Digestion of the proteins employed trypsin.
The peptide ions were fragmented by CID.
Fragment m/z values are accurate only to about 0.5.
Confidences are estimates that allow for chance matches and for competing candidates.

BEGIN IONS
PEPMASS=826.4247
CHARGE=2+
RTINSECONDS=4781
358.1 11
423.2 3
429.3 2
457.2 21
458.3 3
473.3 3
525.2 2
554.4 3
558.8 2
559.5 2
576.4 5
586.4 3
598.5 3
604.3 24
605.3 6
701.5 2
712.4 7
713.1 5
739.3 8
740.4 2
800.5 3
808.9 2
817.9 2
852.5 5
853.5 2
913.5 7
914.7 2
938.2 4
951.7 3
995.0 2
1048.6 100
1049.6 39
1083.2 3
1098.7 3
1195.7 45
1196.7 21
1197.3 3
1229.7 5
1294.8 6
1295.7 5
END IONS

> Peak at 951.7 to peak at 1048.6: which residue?
The gap equals 96.9 and corresponds to proline (P), which has a residue mass of 97.1.

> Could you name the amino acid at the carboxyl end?
Residue: lysine (K).

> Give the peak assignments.
y3: 423.2
y4: 554.4
y6: 739.3
y7: 852.5
y8: 951.7
y9: 1048.6
y10: 1195.7
y10 2+: 598.5
y11: 1294.8
y12 2+: 712.4
b3: 358.1
b4: 457.2
b5: 604.3
b7: 800.5
b8: 913.5
b10: 1098.7
b11: 1229.7
b5-H2O: 586.4
a4: 429.3
a5: 576.4
b4 isotope: 458.3
b5 isotope: 605.3
y6 isotope: 740.4
y7 isotope: 853.5
y9 isotope: 1049.6
y10 isotope: 1196.7
y11 isotope: 1295.7

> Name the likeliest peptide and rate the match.
DIEVFPVLNAMFEK 99%

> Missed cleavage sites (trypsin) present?
No site was missed.

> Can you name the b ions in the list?
b3, b4, b5, b7, b8, b10 and b11.